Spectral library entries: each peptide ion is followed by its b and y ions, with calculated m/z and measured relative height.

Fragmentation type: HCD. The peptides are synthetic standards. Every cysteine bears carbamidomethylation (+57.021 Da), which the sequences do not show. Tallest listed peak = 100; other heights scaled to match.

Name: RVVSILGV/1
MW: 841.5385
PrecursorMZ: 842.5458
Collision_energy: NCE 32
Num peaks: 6
256.177 35 b2
355.245 32 b3
442.277 65 b4
555.361 67 b5
668.445 70 b6
725.467 100 b7

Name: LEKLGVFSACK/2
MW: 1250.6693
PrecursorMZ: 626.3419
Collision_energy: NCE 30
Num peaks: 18
147.113 19 y1
243.134 17 b2
307.143 20 y2
371.229 15 b3
378.181 6 y3
465.213 15 y4
484.313 27 b4
505.279 73 y9^2
541.334 3 b5
569.800 23 y10^2
612.281 27 y5
640.403 6 b6
711.349 9 y6
768.371 100 y7
881.455 77 y8
1009.550 28 y9
1105.571 3 b10
1138.593 6 y10

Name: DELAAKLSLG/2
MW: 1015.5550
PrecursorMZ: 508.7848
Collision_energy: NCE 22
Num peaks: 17
189.123 10 y2
245.077 96 b2
276.155 2 y3
358.161 46 b3
386.750 25 y8^2
389.239 2 y4
414.727 4 b8^2
429.198 22 b4
471.269 5 b9^2
500.235 8 b5
517.334 15 y5
588.372 59 y6
628.330 1 b6
659.409 100 y7
741.414 4 b7
772.493 60 y8
828.446 24 b8

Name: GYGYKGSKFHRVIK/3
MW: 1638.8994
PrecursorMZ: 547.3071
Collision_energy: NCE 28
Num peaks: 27
147.113 34 y1
221.092 21 b2
260.197 4 y2
278.114 12 b3
326.716 10 y5^2
359.265 2 y3
400.250 15 y6^2
441.177 2 b4
464.298 2 y7^2
494.748 6 b9^2
507.814 1 y8^2
515.366 6 y4
536.325 36 y9^2
563.277 6 b10^2
600.372 37 y10^2
641.328 4 b11^2
652.425 12 y5
681.904 13 y11^2
690.862 8 b12^2
710.415 100 y12^2
713.325 1 b7
747.404 23 b13^2
791.946 1 y13^2
799.494 5 y6
841.420 5 b8
988.489 1 b9
1071.642 2 y9

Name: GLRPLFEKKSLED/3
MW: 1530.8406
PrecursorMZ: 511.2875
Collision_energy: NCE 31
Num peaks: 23
134.045 65 y1
171.113 6 b2
263.087 12 y2
327.214 29 b3
342.713 12 b6^2
360.200 12 y6^2
407.235 12 b7^2
424.267 12 b4
424.722 6 y7^2
498.256 12 y8^2
535.329 18 b9^2
537.351 100 b5
578.846 18 b10^2
591.298 24 y5
603.324 12 y10^2
635.388 47 b11^2
681.375 12 y11^2
684.419 47 b6
699.909 53 b12^2
719.393 24 y6
813.462 35 b7
848.436 18 y7
941.557 12 b8